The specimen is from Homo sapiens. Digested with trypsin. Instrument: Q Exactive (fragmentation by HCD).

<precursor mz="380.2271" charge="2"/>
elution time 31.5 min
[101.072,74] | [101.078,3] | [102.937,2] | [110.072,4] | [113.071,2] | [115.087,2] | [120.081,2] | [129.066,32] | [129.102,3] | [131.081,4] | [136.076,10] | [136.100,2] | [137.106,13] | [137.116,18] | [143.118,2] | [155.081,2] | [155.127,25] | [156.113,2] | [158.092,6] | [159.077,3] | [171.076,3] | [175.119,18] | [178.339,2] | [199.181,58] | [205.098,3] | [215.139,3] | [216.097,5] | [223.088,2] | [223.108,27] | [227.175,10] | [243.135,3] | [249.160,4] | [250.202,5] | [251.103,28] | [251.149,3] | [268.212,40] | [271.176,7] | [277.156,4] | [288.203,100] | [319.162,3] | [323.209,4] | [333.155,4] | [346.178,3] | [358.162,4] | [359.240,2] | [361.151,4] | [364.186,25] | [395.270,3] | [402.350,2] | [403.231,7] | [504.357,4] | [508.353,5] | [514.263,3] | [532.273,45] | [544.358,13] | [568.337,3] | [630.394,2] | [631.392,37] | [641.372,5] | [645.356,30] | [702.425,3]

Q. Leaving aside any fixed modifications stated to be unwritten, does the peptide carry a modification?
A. Yes, this peptide has a heavy SILAC label on K7.

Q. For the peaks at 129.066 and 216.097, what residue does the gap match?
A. The spacing comes out at 87.031. That corresponds to serine (S), residue mass 87.032.

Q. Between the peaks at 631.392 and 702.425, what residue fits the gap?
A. gap=71.033; residue=alanine (A); residue mass=71.037

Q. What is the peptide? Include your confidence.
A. GASYILK[Label:13C(6)15N(2)] (secure)

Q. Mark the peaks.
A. 101.072 (a2); 268.212 (y2); 631.392 (y5); 129.066 (b2); 364.186 (SYI internal); 155.127 (y1); 137.116 (y1-18); 544.358 (y4); 136.076 (Y immonium); 216.097 (b3); 250.202 (y2-18); 361.151 (b4-18); 346.178 (SYI-18 internal); 702.425 (y6)

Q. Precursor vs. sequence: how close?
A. m/z calculated: 380.2282. Resulting error: -2.8 ppm.